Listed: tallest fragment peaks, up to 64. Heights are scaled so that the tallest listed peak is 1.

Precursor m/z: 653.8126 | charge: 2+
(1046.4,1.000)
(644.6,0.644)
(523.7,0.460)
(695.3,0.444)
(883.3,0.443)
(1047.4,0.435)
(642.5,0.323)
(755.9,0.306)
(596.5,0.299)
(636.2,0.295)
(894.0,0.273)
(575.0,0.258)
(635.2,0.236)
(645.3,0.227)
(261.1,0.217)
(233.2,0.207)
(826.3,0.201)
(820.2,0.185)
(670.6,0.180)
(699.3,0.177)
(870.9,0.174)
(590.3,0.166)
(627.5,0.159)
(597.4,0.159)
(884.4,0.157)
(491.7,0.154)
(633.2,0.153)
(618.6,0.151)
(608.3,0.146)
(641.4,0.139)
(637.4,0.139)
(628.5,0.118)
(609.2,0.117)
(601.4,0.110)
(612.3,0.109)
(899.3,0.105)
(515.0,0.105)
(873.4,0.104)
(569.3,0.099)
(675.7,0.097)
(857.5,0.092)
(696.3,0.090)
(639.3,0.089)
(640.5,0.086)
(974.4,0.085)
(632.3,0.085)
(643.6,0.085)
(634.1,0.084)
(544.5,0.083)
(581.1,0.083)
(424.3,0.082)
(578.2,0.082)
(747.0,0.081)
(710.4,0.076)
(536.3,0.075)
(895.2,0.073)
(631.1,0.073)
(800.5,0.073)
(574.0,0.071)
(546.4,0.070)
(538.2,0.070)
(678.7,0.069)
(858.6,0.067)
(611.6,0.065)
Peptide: LFYGMSSATAMK
Match probability: 99%
PTMs: none
Molecular formula: C58H91N13O17S2
Theoretical neutral mass: 1305.6097 Da
Backbone bonds with an ion: 5 of 11
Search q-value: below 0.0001
Neutral mass: 1305.611 Da
Order taken from the database: L1-F2, S7-K12
Assignments:
a_2: 233.2
b_2: 261.1
b_3: 424.3
y_10 2+: 523.7
y_6: 608.3
b_5: 612.3
precursor-H2O 2+: 644.6
y_7: 695.3
y_7 iso1: 696.3
b_6: 699.3
y_8: 826.3
y_9: 883.3
y_9 iso1: 884.4
y_10: 1046.4
y_10 iso1: 1047.4

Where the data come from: Species: Magallana gigas. Sample conditions: material: gill mitochondria; extract: phosphoprotein-enriched mitochondrial proteins. For digestion, trypsin was used. The fragment scans are low resolution (about ±0.5 m/z).